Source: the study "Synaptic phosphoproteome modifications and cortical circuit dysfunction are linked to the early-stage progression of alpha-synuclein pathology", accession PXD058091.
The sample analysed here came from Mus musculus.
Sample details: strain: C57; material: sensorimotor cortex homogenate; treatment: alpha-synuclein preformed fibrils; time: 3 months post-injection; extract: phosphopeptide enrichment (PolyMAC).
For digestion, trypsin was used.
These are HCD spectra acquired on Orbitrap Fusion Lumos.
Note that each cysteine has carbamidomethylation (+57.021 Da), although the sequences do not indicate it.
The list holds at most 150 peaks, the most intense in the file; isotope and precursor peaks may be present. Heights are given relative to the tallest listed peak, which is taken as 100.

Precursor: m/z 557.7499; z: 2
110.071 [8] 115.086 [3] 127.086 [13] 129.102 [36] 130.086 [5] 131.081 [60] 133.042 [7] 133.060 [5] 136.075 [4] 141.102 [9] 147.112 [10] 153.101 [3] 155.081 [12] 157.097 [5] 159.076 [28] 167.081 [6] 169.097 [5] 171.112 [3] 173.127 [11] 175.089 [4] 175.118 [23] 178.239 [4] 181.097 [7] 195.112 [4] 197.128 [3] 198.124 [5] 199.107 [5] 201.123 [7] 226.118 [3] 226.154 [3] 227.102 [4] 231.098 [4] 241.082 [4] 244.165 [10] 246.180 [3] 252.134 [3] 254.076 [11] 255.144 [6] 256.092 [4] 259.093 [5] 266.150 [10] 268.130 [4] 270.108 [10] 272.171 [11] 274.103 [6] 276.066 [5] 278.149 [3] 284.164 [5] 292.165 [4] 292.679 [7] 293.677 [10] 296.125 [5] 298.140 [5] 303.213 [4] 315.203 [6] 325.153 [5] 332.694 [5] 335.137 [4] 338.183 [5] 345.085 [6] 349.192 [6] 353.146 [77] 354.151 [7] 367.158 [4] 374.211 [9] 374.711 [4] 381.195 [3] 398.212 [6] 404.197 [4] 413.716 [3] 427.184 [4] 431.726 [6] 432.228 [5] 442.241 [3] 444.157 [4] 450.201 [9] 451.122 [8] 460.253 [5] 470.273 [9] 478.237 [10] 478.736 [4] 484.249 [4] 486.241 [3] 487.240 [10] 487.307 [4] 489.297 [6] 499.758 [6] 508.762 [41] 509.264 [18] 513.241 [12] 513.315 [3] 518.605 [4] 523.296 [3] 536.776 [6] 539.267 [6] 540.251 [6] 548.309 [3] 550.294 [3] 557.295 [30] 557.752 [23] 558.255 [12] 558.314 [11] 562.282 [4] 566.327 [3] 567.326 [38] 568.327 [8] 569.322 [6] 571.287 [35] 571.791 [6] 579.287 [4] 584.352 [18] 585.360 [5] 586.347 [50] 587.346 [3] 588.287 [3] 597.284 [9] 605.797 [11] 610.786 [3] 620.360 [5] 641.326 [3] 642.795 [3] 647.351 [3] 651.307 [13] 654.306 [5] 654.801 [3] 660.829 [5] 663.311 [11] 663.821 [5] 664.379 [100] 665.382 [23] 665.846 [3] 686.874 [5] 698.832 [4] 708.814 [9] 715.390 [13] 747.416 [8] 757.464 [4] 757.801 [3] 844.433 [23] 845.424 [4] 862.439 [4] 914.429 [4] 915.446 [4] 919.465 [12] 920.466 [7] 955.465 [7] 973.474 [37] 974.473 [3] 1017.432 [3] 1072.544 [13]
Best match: PGDT[Phospho]PPPTPR (99%)
Modified residues: phosphorylation on T4; Elemental formula: C45H72N13O18P; Monoisotopic mass: 1113.4856 Da; Error: -0.3 ppm; Cleavages seen: 8 of 9; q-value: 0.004; Protein match: Liprin-alpha-3 (Ppfia3, P60469); Measured neutral mass: 1113.485 Da; Termini: one end was not made by the enzyme
Marked peaks: y6 at 664.379, b4-H3PO4 at 353.146, prec-H3PO4^2 at 508.762, y5 at 567.326, y6 13C at 665.382, prec^2 at 557.752, y1 at 175.118, prec-H3PO4^2 13C at 509.264, a2 at 127.086, y9-H3PO4 at 919.465, prec^2 13C at 558.255, b2 at 155.081, y2 at 272.171, b3 at 270.108, y4 at 470.273, y7-H3PO4^2 at 374.211, b5-H3PO4 at 450.201, y5 13C at 568.327, y7-H3PO4 at 747.416, b4 at 451.122, y9-H3PO4 13C at 920.466, b4-H3PO4 13C at 354.151, y8-H3PO4^2 at 431.726, y2-NH3 at 255.144, y8-H3PO4^2 13C at 432.228, y6^2 at 332.694, y5^2 at 284.164, y7-H3PO4^2 13C at 374.711, y8-H3PO4 at 862.439, int(PPP) at 292.165, y5-NH3 at 550.294, y6-NH3 at 647.351, y9 at 1017.432